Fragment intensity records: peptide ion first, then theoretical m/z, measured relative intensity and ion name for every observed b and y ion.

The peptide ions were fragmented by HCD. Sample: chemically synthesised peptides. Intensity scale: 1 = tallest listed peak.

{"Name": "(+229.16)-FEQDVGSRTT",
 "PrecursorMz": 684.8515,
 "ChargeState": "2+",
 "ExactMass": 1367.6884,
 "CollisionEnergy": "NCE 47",
 "mz": [120.07,221.11,377.24,506.28,521.27,620.34,634.34,735.36,749.37,848.44,863.42,905.46,992.46],
 "relInt": [0.04,0.07,0.22,0.32,0.06,0.34,0.21,0.02,1.00,0.06,0.04,0.10,0.08],
 "label": ["y1","y2","b1","b2","y5","y6","b3","y7","b4","b5","y8","b6","y9"]}

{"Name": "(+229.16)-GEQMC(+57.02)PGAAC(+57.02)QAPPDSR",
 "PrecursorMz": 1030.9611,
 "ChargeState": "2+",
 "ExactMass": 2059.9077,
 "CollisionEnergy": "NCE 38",
 "mz": [175.12,262.15,287.19,416.23,474.23,544.29,571.28,642.32,675.33,835.36,989.44,1060.48,1129.51,1131.51,1226.56,1419.60],
 "relInt": [0.10,1.00,0.09,0.22,0.06,0.24,0.36,0.10,0.25,0.34,0.06,0.07,0.04,0.08,0.15,0.10],
 "label": ["y1","y2","b1","b2","y4","b3","y5","y6","b4","b5","b7","b8","y11","b9","y12","b11"]}

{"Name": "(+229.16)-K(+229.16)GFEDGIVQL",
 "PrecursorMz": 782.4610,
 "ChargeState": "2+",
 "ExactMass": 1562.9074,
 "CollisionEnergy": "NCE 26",
 "mz": [260.16,359.23,518.30,529.33,546.81,587.43,603.35,652.88,716.91,791.52,920.56,1035.59,1092.61,1205.69,1304.76],
 "relInt": [0.16,0.08,0.66,0.01,0.21,0.03,0.77,1.00,0.86,0.01,0.02,0.05,0.03,0.13,0.14],
 "label": ["y2","y3","b5^2+","y5","b6^2+","b1","b7^2+","b8^2+","b9^2+","b3","b4","b5","b6","b7","b8"]}

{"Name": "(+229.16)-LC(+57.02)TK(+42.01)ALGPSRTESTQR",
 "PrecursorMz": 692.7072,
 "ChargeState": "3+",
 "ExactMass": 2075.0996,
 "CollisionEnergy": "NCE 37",
 "mz": [175.12,303.18,343.25,387.72,404.23,423.24,439.23,482.74,491.26,508.29,531.27,559.78,604.33,616.32,651.84,721.35,728.91,736.89,774.44,787.42,793.43,836.95,845.48,867.43,887.47,951.50,958.56,1015.58],
 "relInt": [1.00,0.10,0.34,0.17,0.05,0.13,0.02,0.02,0.44,0.04,0.07,0.13,0.17,0.12,0.09,0.32,0.03,0.10,0.51,0.12,0.26,0.16,0.78,0.44,0.16,0.31,0.21,0.16],
 "label": ["y1","y2","b1","b4^2+","y3","b5^2+","y7^2+","y8^2+","y4","b7^2+","y9^2+","y10^2+","b3","y11^2+","y12^2+","y6","b11^2+","y13^2+","b4","y14^2+","b12^2+","b13^2+","b5","y15^2+","b14^2+","b15^2+","b6","b7"]}